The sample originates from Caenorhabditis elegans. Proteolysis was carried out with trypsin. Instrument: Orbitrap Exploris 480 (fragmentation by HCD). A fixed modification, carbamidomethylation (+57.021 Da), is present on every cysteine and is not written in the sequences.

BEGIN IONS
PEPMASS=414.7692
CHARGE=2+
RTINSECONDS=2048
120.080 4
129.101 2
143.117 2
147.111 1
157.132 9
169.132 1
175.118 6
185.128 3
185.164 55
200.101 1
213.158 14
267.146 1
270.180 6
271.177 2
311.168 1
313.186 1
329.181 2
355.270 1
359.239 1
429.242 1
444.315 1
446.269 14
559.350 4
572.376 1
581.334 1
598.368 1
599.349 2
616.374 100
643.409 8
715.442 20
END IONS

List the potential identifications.
IVGISAIR
Reliability: 0.99

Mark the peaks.
* 175.118 = y1 +R
* 359.239 = y3 +AI
* 446.269 = y4 +S
* 559.350 = y5 +I
* 616.374 = y6 +G
* 715.442 = y7 +V
* 213.158 = b2 +IV
* 270.180 = b3 +G
* 271.177 = y2-NH3
* 429.242 = y4-NH3
* 598.368 = y6-H2O
* 599.349 = y6-NH3
* 185.164 = a2
* 157.132 = int AI-CO
* 185.128 = int AI
* 329.181 = int GISA